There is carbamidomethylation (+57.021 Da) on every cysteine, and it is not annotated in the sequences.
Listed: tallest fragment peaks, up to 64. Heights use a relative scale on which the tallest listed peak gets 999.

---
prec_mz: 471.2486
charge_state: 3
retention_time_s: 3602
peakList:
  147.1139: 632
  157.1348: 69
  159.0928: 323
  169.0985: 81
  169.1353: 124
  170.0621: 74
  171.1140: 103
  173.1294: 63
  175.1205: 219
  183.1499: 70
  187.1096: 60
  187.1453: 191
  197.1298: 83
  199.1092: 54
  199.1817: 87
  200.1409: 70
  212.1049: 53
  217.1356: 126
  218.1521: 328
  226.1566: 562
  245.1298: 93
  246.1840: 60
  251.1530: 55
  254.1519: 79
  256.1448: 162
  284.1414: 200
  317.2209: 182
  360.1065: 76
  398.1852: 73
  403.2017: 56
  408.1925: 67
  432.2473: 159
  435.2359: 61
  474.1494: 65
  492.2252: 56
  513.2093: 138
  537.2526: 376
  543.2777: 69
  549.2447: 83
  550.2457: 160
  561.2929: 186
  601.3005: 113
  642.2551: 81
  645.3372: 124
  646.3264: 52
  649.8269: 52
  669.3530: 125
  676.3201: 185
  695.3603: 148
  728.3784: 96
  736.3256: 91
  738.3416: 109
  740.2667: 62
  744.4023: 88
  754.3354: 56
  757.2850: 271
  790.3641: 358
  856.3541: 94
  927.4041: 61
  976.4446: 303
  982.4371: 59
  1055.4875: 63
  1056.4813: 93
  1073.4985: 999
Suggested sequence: LPKPWNDEDVAK (near certain)
Mods: none
Formula: C64H98N16O20
Calculated monoisotopic mass: 1410.7143 Da
Mass error: +6.8 ppm
Share of listed intensity explained: 66%
Bond coverage: 11 of 11
Protein match: E1 ubiquitin-activating enzyme (A0A8R2AJ07)
Residues: 339-350
Taxon: Bombyx mori
Residues whose order the peaks leave open: none
Ions assigned: y(1) = 147.11, W immonium = 159.09, internal VA = 171.11, a(2) = 183.15, y(2)-H2O = 200.14, y(2) = 218.15, internal PK = 226.16, internal PW-CO = 256.14, internal PW = 284.14, y(3) = 317.22, internal DED = 360.11, internal PWN = 398.19, y(4) = 432.25, internal NDED = 474.15, internal PWND = 513.21, y(9) 2+ = 537.25, y(5)-H2O = 543.28, y(5) = 561.29, y(10) 2+ = 601.30, internal PWNDE = 642.26, y(11) 2+ = 649.83, y(6) = 676.32, internal PWNDED = 757.29, y(7) = 790.36, y(8) = 976.44, y(9)-H2O = 1055.49, y(9)-NH3 = 1056.48, y(9) = 1073.50

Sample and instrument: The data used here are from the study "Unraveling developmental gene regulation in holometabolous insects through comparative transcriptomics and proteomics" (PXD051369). Taxon: Bombyx mori. The sample: material: whole animal; time: egg, freshly laid (white); stage: egg. The peptides result from digestion with trypsin. Acquired on Orbitrap Exploris 480 with HCD.